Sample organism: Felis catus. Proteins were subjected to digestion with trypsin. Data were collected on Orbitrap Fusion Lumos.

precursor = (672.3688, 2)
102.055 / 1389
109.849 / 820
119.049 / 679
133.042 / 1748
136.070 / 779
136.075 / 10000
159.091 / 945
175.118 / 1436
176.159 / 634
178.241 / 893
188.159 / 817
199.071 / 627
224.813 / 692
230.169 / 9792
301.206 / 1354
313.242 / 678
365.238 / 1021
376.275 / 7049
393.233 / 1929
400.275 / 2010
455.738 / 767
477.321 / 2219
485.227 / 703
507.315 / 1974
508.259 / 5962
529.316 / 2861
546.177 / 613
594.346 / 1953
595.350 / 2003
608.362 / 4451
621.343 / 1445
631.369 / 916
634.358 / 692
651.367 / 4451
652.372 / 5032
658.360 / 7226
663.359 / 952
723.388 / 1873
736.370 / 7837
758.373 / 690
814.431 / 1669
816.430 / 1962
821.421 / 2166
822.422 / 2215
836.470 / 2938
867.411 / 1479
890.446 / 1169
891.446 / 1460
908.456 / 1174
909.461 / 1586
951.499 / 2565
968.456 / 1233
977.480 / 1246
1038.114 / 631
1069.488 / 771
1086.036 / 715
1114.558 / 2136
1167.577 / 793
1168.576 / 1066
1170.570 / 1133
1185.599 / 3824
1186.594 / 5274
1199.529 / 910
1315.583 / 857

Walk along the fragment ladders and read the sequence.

The neutral mass of the precursor (m/z 672.3688, 2+) is 1342.723 Da.

y ladder from the C-terminus, baseline water + proton = 19.018:
y1 376.275: +357.257 = K(+229.16)
y2 477.321: +101.046 = T
y3 608.362: +131.041 = M
y4 723.388: +115.026 = D
y5 836.470: +113.082 = L/I
y6 951.499: +115.029 = D
Remainder from the last y ion to MH+: 392.23 = Y with the terminal +229.16

b ladder from the N-terminus, baseline proton = 1.007:
b1 393.233: +392.226 = Y with the terminal +229.16
b2 508.259: +115.026 = D
b3 621.343: +113.084 = L/I
b4 736.370: +115.027 = D
b5 867.411: +131.041 = M
b6 968.456: +101.045 = T
Last b ion to whole peptide (MH+, less water): 357.26 = K(+229.16)

The peptide that matches is (+229.16)-YDIDMTK(+229.16), with a calculated mass of 1342.721 Da. The mass differences alone cannot distinguish L from I.

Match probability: 0.99
Identified fragments: 136.075 is imm Y | 230.169 is cleaved tag | 365.238 is a1 | 376.275 is y1 | 393.233 is b1 | 477.321 is y2 | 508.259 is b2 | 608.362 is y3 | 621.343 is b3 | 663.359 is p-H2O^2 | 723.388 is y4 | 736.370 is b4 | 836.470 is y5 | 867.411 is b5 | 951.499 is y6 | 968.456 is b6